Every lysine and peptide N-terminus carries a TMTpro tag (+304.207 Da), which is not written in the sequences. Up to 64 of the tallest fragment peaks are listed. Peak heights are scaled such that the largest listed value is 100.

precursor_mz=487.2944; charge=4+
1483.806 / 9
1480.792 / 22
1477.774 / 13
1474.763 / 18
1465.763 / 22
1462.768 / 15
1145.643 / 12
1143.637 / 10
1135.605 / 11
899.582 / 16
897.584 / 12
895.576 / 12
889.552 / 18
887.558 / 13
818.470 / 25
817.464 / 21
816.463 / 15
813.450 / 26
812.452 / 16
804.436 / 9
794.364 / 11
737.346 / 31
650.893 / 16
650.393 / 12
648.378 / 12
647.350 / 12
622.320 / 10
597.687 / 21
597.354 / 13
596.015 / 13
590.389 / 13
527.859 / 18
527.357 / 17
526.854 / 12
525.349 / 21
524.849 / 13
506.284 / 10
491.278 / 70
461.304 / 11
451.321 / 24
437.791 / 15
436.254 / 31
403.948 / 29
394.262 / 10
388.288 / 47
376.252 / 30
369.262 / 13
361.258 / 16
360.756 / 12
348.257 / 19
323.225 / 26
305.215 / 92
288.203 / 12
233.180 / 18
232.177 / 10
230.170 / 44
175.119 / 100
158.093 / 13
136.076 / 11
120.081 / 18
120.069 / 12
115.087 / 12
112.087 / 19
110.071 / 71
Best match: AN(+0.98)MDGLKKR
Confidence: very high
PTMs: deamidation on N2; Elemental formula: C66[13C]21H151N17[15N]6O23S; Calculated mass: 1945.1601 Da; Bonds covered: 6 of 8; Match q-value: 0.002; Protein: Signal recognition particle 14 kDa protein (SRP14, P37108); Location: 89-97; Organism: Homo sapiens; Observed mass: 1945.148 Da; Residues the ladder does not order: L6-K8
Interpreted peaks: 112.087 (immonium R-NH3); 158.093 (y1-NH3); 175.119 (y1); 305.215 (whole tag); 348.257 (a1); 376.252 (b1); 403.948 (y5 3+); 491.278 (b2); 590.389 (y2-NH3); 622.320 (b3); 737.346 (b4); 794.364 (b5)

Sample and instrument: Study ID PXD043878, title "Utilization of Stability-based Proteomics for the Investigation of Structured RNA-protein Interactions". Sample from Homo sapiens. Recorded for this sample: strain: LNCaP; material: nuclear lysate. The proteins had been digested by trypsin. The peptide ions were fragmented by HCD; the mass spectrometer was Orbitrap Exploris 480.